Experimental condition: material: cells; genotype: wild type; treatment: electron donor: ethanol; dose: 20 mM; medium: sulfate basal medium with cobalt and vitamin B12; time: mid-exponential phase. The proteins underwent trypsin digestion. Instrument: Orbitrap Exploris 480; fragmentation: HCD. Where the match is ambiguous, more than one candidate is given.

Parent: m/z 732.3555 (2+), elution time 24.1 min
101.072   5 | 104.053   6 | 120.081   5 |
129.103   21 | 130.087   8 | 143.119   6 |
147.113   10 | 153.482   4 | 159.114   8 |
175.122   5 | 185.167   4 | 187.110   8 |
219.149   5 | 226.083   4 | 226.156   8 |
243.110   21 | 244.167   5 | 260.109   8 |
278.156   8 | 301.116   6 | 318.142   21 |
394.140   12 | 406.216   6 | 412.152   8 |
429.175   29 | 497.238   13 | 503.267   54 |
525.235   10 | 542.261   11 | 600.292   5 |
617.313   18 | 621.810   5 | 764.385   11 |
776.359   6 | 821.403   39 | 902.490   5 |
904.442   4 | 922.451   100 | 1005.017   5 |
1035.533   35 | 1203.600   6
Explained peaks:
- y1, 147.113
- y2, 278.156
- y4, 406.216
- y5, 503.267
- y6, 617.313
- y7, 764.385
- y8, 821.403
- y9, 922.451
- y10, 1035.533
- b3, 301.116
- b4, 429.175
- b5, 542.261
- y1-H2O, 129.103
- y1-NH3, 130.087
- y6-NH3, 600.292
- y9-H2O, 904.442
- b4-NH3, 412.152
- b5-NH3, 525.235
- int. NQ, 243.110
- int. GAM, 260.109
- Q immonium, 101.072
- M immonium, 104.053
- F immonium, 120.081
ID: ADNQITGFNPGAMK
Confidence: confident
Monoisotopic mass: 1462.6875 Da | Intensity explained: 77% | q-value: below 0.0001 | Protein: Carbohydrate kinase family protein (C3Y92_08735, A0A4P6HKX3) | Protein positions: 109-122 | Order not fixed by the main ion series: A1-N3, G11-A12